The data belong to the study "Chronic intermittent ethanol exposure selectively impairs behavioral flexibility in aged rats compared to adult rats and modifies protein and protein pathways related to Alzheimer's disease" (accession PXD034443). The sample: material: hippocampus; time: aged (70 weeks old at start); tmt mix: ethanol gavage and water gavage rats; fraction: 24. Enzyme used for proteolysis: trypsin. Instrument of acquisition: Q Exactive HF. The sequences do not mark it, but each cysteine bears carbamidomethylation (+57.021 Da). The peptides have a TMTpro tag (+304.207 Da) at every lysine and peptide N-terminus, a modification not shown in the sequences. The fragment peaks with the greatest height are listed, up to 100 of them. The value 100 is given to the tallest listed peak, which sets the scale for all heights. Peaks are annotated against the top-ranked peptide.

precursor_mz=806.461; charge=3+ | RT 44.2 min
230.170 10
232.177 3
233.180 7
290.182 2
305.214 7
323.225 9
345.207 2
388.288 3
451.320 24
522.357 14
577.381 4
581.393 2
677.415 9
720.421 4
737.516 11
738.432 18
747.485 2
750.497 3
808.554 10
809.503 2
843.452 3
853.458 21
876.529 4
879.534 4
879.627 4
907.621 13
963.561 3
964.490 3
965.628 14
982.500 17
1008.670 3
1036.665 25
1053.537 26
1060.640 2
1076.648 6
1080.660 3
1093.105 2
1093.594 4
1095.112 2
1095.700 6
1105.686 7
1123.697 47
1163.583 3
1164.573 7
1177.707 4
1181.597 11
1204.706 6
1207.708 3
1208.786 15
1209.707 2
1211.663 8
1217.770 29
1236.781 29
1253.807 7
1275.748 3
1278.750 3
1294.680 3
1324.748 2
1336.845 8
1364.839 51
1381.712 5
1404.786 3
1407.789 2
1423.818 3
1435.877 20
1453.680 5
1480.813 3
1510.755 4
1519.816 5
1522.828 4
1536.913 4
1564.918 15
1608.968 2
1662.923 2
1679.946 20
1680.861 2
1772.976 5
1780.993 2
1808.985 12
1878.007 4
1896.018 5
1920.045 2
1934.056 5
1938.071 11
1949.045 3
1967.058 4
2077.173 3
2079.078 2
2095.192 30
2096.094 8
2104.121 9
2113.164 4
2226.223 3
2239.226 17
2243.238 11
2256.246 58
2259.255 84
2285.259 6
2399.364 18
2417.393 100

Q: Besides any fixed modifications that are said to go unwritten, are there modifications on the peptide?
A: Nope.

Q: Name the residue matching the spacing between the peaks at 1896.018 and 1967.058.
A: The residue mass of alanine (A) is 71.037, which matches the gap of 71.040.

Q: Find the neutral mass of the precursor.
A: Take the m/z, subtract 1.00728, multiply what remains by 3, and you get 2416.361 Da.

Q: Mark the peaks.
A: 451.320 [y1], 522.357 [y2], 738.432 [y4], 853.458 [y5], 982.500 [y6], 1053.537 [y7], 1181.597 [y8], 1294.680 [y9], 1381.712 [y10], 1510.755 [y11], 1680.861 [y13], 737.516 [b1], 808.554 [b2], 907.621 [b3], 1036.665 [b4], 1123.697 [b5], 1236.781 [b6], 1364.839 [b7], 1435.877 [b8], 1564.918 [b9], 1679.946 [b10], 1808.985 [b11], 1896.018 [b12], 1967.058 [b13], 720.421 [y4-H2O], 964.490 [y6-H2O], 1163.583 [y8-H2O], 1164.573 [y8-NH3], 1105.686 [b5-H2O], 1662.923 [b10-NH3], 1878.007 [b12-H2O], 1949.045 [b13-H2O], 879.627 [a3], 1008.670 [a4], 1095.700 [a5], 1208.786 [a6], 1336.845 [a7], 1780.993 [a11], 305.214 [intact tag]

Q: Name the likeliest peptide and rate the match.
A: KAVESIQAEDESAK
Confidence: high, 99%

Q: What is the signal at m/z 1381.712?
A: m/z 1381.712 is assigned as y10, that is, the last 10 residues (SIQAEDESAK), charge 1+.

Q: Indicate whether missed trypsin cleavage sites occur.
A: 1 left uncut: after K1.

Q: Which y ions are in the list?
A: y1, y2, y4, y5, y6, y7, y8, y9, y10, y11 and y13.